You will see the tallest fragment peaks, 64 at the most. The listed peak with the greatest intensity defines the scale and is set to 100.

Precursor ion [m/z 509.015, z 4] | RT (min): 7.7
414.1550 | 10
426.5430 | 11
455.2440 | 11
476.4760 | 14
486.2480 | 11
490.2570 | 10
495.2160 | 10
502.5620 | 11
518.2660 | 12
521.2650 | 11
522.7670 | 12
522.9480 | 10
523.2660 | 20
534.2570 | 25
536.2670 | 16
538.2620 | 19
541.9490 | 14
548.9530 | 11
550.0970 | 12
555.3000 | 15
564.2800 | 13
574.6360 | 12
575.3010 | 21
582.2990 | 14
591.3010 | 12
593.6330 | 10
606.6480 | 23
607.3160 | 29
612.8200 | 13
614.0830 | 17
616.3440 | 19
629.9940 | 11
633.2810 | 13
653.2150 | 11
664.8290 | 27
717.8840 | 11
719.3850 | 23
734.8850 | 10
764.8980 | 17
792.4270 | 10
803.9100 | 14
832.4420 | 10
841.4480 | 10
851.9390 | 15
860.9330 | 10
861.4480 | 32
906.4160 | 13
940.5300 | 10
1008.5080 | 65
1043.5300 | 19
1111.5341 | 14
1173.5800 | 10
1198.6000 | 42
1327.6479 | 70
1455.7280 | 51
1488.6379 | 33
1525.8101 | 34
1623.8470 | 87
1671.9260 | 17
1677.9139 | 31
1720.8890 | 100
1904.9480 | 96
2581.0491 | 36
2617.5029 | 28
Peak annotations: 414.1550 y3 +EEH; 564.2800 y9²⁺; 1198.6000 y10 +A; 1327.6479 y11 +E; 1455.7280 y12 +K; 1623.8470 y14 +PA; 541.9490 y14³⁺; 1720.8890 y15 +P; 860.9330 y15²⁺; 606.6480 y16³⁺ +P; 1904.9480 y17 +S; 555.3000 y9-H2O²⁺; 591.3010 y10-NH3²⁺; 719.3850 y12-H2O²⁺; 803.9100 y14-NH3²⁺; 851.9390 y15-H2O²⁺; 490.2570 b5-NH3
Peptide: KSPPPAKEAARTKEKEEH
Reliability: strong, 90%
Elemental formula: C87H145N27O29 | Share of listed intensity explained: 42% | Neutral mass: 2032.031 Da | Residues the ladder does not order: P5-A6, A10-K15, E16-H18

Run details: The sample material stems from Rattus norvegicus. Conditions of this sample: material: striatal slice releasate; extract: C18 microbead capture. Prep note: protease digestion skipped. The spectra were recorded on timsTOF Pro 2.